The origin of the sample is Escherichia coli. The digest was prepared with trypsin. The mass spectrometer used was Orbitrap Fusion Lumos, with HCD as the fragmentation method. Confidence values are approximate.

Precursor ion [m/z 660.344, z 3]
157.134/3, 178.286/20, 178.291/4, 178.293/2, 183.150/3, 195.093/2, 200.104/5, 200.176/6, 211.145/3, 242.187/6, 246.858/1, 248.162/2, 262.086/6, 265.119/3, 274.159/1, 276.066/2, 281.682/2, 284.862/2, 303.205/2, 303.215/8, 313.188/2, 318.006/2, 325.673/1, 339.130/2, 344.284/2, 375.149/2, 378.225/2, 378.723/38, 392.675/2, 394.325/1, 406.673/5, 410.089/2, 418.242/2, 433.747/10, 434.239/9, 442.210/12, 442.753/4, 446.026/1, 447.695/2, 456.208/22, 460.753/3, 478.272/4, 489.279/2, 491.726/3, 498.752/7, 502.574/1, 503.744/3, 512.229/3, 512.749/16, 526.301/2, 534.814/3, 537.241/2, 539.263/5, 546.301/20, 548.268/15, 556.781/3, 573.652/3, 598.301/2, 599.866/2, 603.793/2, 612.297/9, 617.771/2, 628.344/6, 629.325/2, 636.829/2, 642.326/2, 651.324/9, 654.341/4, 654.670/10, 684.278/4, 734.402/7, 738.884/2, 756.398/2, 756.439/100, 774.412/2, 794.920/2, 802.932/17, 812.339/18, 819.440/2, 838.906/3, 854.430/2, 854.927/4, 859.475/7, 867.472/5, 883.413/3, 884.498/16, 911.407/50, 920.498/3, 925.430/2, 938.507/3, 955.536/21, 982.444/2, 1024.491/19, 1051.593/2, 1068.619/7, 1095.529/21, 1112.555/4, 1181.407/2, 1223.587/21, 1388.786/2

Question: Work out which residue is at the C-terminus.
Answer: Lysine [K].

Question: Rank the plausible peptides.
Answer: TC[+57.0215]IHGDQVLAQPLGADRK
Reliability: very strong

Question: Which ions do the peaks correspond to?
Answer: 756.439 [y_7] | 911.407 [b_8] | 378.723 [y_7^2] | 456.208 [b_8^2] | 1223.587 [b_11] | 1095.529 [b_10] | 955.536 [y_9] | 546.301 [y_5] | 1024.491 [b_9] | 812.339 [b_7] | 802.932 [y_15^2] | 512.749 [b_9^2] | 884.498 [y_8] | 548.268 [b_10^2] | 654.670 [parent-NH3^3] | 433.747 [y_8-H2O^2] | 434.239 [y_8-NH3^2] | 612.297 [b_11^2] | 303.215 [y_2] | 859.475 [y_16^2] | 734.402 [y_14^2] | 1068.619 [y_10] | 262.086 [b_2] | 867.472 [y_8-NH3] | 539.263 [b_10-H2O^2] | 406.673 [b_7^2] | 200.104 [int AQ] | 442.753 [y_8^2] | 478.272 [y_9^2] | 654.341 [parent-H2O^3] | 684.278 [b_6] | 883.413 [a_8] | 211.145 [int PL] | 534.814 [y_10^2] | 503.744 [b_9-H2O^2] | 838.906 [b_16^2] | 938.507 [y_9-NH3] | 512.229 [b_4] | 183.150 [int PL-CO] | 447.695 [b_8-NH3^2] | 489.279 [y_4] | 1051.593 [y_10-NH3] | 418.242 [y_3] | 313.188 [int LAQ] | 526.301 [y_10-NH3^2]